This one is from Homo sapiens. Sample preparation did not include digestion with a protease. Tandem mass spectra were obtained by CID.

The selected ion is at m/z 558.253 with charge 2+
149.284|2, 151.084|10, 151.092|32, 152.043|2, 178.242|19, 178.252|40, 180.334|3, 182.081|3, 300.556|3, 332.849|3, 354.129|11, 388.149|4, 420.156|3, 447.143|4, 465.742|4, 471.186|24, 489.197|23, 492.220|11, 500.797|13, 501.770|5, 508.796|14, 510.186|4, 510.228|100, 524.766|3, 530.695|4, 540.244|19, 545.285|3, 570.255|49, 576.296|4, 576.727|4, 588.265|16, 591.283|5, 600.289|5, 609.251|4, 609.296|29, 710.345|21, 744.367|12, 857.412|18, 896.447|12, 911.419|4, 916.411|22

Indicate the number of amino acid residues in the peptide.
Its length is 9 residues.

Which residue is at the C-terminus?
Y, tyrosine.

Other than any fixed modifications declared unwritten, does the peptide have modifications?
No, none to report.

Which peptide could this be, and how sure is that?
1. EEFTVRDGY | secure, 99%

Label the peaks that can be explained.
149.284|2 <unassigned>, 151.084|10 <unassigned>, 151.092|32 <unassigned>, 152.043|2 <unassigned>, 178.242|19 <unassigned>, 178.252|40 <unassigned>, 180.334|3 <unassigned>, 182.081|3 <y1>, 300.556|3 <unassigned>, 332.849|3 <unassigned>, 354.129|11 <y3>, 388.149|4 <b3-H2O>, 420.156|3 <unassigned>, 447.143|4 <unassigned>, 465.742|4 <unassigned>, 471.186|24 <unassigned>, 489.197|23 <b4-H2O>, 492.220|11 <y4-H2O>, 500.797|13 <unassigned>, 501.770|5 <unassigned>, 508.796|14 <unassigned>, 510.186|4 <unassigned>, 510.228|100 <y4>, 524.766|3 <unassigned>, 530.695|4 <unassigned>, 540.244|19 <unassigned>, 545.285|3 <unassigned>, 570.255|49 <unassigned>, 576.296|4 <unassigned>, 576.727|4 <unassigned>, 588.265|16 <b5-H2O>, 591.283|5 <y5-H2O>, 600.289|5 <unassigned>, 609.251|4 <unassigned>, 609.296|29 <y5>, 710.345|21 <y6>, 744.367|12 <b6-H2O>, 857.412|18 <y7>, 896.447|12 <unassigned>, 911.419|4 <unassigned>, 916.411|22 <b8-H2O>

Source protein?
Recombining binding protein suppressor of hairless (RBPJ, Q06330), residues 233 to 241.

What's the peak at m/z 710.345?
The annotation at m/z 710.345 is y6, which stands for the last 6 residues (TVRDGY), charge 1+.

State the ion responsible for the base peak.
m/z 510.228 is labelled y4, which refers to the last 4 residues (RDGY), charge 1+.

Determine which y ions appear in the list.
y1, y3, y4, y5, y6 and y7.